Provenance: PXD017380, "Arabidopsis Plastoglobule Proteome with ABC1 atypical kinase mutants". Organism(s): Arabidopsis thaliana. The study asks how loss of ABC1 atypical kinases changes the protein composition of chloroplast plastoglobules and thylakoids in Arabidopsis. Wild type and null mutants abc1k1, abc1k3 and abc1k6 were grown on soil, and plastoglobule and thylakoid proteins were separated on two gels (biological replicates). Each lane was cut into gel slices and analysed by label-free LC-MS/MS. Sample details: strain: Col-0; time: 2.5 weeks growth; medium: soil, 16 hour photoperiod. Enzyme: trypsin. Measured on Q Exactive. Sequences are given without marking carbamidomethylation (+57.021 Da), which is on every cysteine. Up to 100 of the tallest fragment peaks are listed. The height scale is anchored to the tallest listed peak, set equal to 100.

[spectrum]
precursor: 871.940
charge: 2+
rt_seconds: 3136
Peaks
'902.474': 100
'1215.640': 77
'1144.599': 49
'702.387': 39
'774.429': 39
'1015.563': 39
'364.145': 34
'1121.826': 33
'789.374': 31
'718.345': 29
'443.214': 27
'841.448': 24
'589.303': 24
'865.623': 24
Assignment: LELAQFAELEAFSQF
Conf.: 85%
Not ruled out: something unlisted - 15%
Modified residues: none | Molecular formula: C82H119N17O25 | Calculated monoisotopic mass: 1741.8563 Da | Intensity explained: 54% | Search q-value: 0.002 | Taxon: Arabidopsis thaliana | Precursor neutral mass: 1741.865 Da | Cleavage: one end was not made by the enzyme | Residues the ladder does not order: L1-F6, A7-E8, F12-F15
Peak annotations:
| m/z | ion |
|---|---|
| 702.387 | b6 |
| 902.474 | b8 |
| 1015.563 | b9 |
| 1144.599 | b10 |
| 1215.640 | b11 |